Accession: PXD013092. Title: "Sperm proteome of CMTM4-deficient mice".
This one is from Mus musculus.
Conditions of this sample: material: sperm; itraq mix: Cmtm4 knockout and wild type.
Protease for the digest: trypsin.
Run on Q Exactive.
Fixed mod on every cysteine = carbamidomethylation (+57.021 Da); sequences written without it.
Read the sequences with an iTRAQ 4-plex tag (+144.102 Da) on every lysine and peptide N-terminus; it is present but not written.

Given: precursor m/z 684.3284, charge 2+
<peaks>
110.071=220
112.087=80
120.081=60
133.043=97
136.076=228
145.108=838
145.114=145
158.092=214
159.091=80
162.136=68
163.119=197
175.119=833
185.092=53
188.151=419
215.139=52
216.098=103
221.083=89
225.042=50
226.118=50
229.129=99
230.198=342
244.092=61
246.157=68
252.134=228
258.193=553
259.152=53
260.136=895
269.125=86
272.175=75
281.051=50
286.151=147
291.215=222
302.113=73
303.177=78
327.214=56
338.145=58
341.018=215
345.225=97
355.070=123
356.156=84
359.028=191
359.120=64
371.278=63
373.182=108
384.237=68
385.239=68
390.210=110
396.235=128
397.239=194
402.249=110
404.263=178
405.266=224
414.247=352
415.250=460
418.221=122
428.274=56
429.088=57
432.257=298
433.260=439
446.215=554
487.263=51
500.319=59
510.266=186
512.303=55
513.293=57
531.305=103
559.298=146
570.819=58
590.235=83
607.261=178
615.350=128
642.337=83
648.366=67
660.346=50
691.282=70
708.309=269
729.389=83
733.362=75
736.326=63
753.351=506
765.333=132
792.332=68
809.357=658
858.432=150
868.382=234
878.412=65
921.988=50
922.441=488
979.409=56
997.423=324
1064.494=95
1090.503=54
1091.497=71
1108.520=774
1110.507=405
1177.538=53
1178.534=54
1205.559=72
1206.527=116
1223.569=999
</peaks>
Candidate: N[Deamidated]WITTGCSQR (almost certain)
Elemental formula: C54[13C]3H90N17[15N]O19S; Precursor mass error: +0.1 ppm; Explained intensity: 39%; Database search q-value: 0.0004; Measured neutral mass: 1366.642 Da; Order taken from the database: G6-C7
Peak labels: 260.14 b1, 145.11 cleaved tag, 175.12 y1, 1108.52 y9, 809.36 y7, 446.22 b2, 922.44 y8, 708.31 y6, 158.09 y1-17, 607.26 y5, 286.15 y2-17, 559.30 b3, 418.22 a2, 390.21 y3, 373.18 y3-17, 531.31 a3, 133.04 imm C(cam), 590.24 y5-17, 642.34 b4-18, 112.09 imm R-17, 159.09 imm W, 303.18 y2, 1091.50 y9-17, 691.28 y6-17, 792.33 y7-17, 1090.50 y9-18, 660.35 b4